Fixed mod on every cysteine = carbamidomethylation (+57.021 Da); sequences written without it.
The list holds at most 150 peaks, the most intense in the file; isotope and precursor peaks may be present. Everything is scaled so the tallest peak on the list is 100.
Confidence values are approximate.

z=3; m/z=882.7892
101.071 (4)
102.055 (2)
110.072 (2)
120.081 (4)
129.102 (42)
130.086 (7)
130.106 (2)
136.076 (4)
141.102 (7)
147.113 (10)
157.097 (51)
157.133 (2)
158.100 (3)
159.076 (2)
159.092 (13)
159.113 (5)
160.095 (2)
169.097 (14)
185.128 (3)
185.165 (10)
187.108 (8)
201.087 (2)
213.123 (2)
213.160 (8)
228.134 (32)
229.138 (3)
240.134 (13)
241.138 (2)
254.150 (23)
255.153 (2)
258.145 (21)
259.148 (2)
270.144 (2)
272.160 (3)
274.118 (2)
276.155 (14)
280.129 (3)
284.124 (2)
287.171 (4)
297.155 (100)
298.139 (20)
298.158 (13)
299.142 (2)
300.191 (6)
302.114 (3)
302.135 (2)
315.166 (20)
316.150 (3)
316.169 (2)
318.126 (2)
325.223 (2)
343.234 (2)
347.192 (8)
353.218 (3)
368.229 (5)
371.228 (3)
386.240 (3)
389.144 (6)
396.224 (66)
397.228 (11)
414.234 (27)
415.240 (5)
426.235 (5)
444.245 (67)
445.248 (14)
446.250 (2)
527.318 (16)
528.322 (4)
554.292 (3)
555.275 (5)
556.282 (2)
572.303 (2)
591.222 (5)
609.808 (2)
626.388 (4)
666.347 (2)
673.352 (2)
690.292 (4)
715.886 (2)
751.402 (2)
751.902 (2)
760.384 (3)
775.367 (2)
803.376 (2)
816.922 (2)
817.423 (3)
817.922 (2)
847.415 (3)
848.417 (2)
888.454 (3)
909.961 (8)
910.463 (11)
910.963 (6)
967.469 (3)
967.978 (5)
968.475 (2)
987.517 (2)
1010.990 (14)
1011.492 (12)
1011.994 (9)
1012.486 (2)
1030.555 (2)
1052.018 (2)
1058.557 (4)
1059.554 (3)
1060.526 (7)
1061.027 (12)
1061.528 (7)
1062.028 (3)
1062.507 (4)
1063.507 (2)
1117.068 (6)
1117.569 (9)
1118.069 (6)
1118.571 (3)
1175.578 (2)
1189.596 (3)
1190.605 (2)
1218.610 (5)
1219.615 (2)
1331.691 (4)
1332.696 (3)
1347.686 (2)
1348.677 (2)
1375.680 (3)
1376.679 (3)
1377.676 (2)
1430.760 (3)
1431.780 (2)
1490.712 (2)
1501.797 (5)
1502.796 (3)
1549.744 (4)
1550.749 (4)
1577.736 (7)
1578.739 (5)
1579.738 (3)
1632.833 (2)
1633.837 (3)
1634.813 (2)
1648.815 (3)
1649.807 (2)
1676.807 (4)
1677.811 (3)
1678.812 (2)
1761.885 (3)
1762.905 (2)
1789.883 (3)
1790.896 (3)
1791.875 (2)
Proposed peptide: [+43.0058]-LASVLVSDWMAVIRSQSSTQPAEK, near certain
Monoisotopic mass: 2645.3483 Da | Mass error: -1.0 ppm | Bond coverage: 22 of 23 | Protein: Serine/threonine-protein phosphatase 1 regulatory subunit 10 (PPP1R10, Q96QC0) | Residues: 132-155 | Organism: Homo sapiens | Residues the ladder does not order: S15-Q16
Peak assignments: 101.071 Imm-Q; 102.055 Imm-E; 129.102 a1; 130.086 y1-NH3; 130.106 a1 M+1; 141.102 internal PA-CO; 147.113 y1; 157.097 b1; 158.100 b1 M+1; 159.076 internal AS; 159.092 Imm-W; 159.113 internal SV-CO; 160.095 Imm-W M+1; 169.097 internal PA; 185.165 internal VL-CO; 187.108 internal SV; 201.087 internal AE; 213.160 internal VL; 228.134 b2; 229.138 b2 M+1; 258.145 y2-H2O; 259.148 y2-H2O M+1; 274.118 internal DW-CO; 276.155 y2; 280.129 internal PAE-H2O; 284.124 internal VSD-H2O; 287.171 a3; 297.155 b3-H2O; 298.139 internal PAE; 298.158 b3-H2O M+1; 299.142 internal PAE M+1; 300.191 internal SVL; 302.114 internal DW; 302.135 internal VSD; 315.166 b3; 316.169 b3 M+1; 318.126 internal WM; 347.192 y3; 371.228 internal ASVL; 386.240 a4; 389.144 internal SDW; 396.224 b4-H2O; 397.228 b4-H2O M+1; 414.234 b4; 415.240 internal MAVI; 426.235 y4-H2O; 444.245 y4; 445.248 y4 M+1; 446.250 y4 M+2; 527.318 b5; 528.322 b5 M+1; 554.292 y5-H2O; 555.275 y5-NH3; 556.282 y5-NH3 M+1; 572.303 y5; 609.808 y11²⁺; 626.388 b6; 666.347 y12²⁺; 673.352 y6; 715.886 y13²⁺; 751.402 y14²⁺; 751.902 y14²⁺ M+1; 760.384 y7; 816.922 y15²⁺; 817.423 y15²⁺ M+1; 817.922 y15²⁺ M+2; 847.415 y8; 848.417 y8 M+1; 909.961 y16²⁺; 910.463 y16²⁺ M+1; 910.963 y16²⁺ M+2; 967.469 y17²⁺; 967.978 y17²⁺ M+1; 968.475 y17²⁺ M+2; 987.517 b18²⁺; 1010.990 y18²⁺; 1011.492 y18²⁺ M+1; 1011.994 y18²⁺ M+2; 1052.018 y19-NH3²⁺; 1060.526 y19²⁺; 1061.027 y19²⁺ M+1; 1061.528 y19²⁺ M+2; 1062.028 y19²⁺ M+3; 1062.507 y10; 1063.507 y10 M+1; 1117.068 y20²⁺; 1117.569 y20²⁺ M+1; 1118.069 y20²⁺ M+2; 1118.571 y20²⁺ M+3; 1218.610 y11; 1219.615 y11 M+1; 1331.691 y12; 1332.696 y12 M+1; 1430.760 y13; 1501.797 y14; 1502.796 y14 M+1; 1632.833 y15; 1633.837 y15 M+1

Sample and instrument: Sample from Homo sapiens. Conditions of this sample: material: cells; method: Q Exactive LC-MS/MS. Fragmentation was done with HCD.